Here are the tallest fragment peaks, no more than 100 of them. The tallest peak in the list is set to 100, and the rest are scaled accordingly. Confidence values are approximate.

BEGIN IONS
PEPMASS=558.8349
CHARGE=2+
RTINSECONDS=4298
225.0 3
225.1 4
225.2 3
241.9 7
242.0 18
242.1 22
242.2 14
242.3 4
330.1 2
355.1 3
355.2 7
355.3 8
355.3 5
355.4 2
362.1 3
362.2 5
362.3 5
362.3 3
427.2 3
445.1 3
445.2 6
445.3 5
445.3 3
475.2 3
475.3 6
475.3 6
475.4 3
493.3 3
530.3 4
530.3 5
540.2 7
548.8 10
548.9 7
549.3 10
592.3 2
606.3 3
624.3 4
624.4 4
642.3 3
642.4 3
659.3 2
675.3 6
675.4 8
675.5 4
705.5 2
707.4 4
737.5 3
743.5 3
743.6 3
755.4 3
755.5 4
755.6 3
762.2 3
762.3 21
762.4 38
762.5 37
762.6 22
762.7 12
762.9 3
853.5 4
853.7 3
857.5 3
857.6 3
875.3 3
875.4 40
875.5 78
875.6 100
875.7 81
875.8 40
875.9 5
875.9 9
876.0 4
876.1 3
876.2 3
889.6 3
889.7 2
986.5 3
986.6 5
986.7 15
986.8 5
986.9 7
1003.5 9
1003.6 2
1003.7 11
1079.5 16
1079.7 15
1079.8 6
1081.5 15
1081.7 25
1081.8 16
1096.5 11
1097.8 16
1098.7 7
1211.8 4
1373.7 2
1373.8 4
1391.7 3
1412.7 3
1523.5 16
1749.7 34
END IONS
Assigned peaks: [(362.3, "y3 +TNK"), (475.3, "y4 +L"), (675.4, "y6 +SI"), (762.4, "y7 +S"), (875.6, "y8 +I"), (1003.7, "y9 +Q"), (242.1, "b2 +IQ"), (355.3, "b3 +I"), (642.4, "b6 +SSI"), (755.5, "b7 +L"), (857.6, "y8-H2O"), (986.7, "y9-NH3"), (225.1, "b2-NH3"), (624.4, "b6-H2O"), (737.5, "b7-H2O")]
Plausible peptides:
#1 IQISSILTNK (0.90)
PTMs: none | Formula: C49H89N13O16 | Monoisotopic mass: 1115.6550 Da | Precursor mass error: +0.2 ppm | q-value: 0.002 | Cleavage: one end was not made by the enzyme | Residues whose order the peaks leave open: S5-I6, T8-K10

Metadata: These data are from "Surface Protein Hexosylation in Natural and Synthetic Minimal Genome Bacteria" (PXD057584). Species listed for the study: Mycoplasmoides genitalium G37 and Mycoplasma mycoides subsp. capri str. GM12. The study tests whether the surface protein hexosylation system, which uses hexoses cleaved from exogenous oligosaccharides, is conserved in minimal-genome mycoplasmas, including the synthetic minimal bacterium JCVI-Syn3A. Membrane-enriched proteins were digested and analysed by LC-MS/MS to find hexosylated peptides and sites. Digested with trypsin. MS used: LTQ Orbitrap Velos Pro. Low-resolution MS/MS; allow 0.5 m/z on fragment masses.